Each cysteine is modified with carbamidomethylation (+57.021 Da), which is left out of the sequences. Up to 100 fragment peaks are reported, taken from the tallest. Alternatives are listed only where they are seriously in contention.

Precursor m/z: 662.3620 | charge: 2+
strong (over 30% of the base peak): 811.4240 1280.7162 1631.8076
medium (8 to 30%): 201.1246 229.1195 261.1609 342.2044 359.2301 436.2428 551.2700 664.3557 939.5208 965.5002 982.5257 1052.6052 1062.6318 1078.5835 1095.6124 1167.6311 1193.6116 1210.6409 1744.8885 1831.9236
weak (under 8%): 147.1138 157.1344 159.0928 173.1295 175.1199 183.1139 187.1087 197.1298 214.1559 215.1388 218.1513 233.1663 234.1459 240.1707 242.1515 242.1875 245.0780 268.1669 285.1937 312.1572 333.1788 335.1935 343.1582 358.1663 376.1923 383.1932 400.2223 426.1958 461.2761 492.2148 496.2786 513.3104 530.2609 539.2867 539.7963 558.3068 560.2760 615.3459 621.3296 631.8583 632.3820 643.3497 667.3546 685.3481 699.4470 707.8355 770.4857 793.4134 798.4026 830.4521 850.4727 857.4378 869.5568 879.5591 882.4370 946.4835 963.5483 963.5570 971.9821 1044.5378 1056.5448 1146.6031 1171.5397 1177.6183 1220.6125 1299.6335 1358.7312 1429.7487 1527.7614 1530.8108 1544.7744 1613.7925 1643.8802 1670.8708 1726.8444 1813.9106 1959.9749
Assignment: IDLK(carb)FIDTTSK
Probability correct: 90%
Mods: carbamylation on K4; Calculated monoisotopic mass: 1322.7082 Da; Precursor mass error: +1.0 ppm; Matched intensity: 46%; Backbone bonds with an ion: 10 of 10; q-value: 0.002; From protein: Large ribosomal subunit protein uL3 (RPL3, P39023); Position in protein: 363-373; Precursor neutral mass: 1322.709 Da; Order not fixed by the main ion series: none
What each peak is: 147.11 is y1, 201.12 is a2, 229.12 is b2, 233.17 is internal FI-CO, 234.15 is y2, 261.16 is internal FI, 285.19 is internal LK(carb), 335.19 is y3, 342.20 is b3, 400.22 is internal DLK(carb), 436.24 is y4, 496.28 is b4-NH3, 513.31 is b4, 539.80 is y9-NH3++, 551.27 is y5, 643.35 is b5-NH3, 664.36 is y6, 793.41 is y7-H2O, 811.42 is y7, 965.50 is y8-NH3, 982.53 is y8, 1078.58 is y9-NH3, 1095.61 is y9, 1177.62 is b10, 1193.61 is y10-NH3, 1210.64 is y10

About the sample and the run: Source organism: Homo sapiens. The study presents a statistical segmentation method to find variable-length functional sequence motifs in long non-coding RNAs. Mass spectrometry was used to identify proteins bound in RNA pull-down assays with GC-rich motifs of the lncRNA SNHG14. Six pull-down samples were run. The digesting enzyme was trypsin. Source instrument: Orbitrap Exploris 480. Fragments with a clear isotope pattern were recalculated as singly charged ions.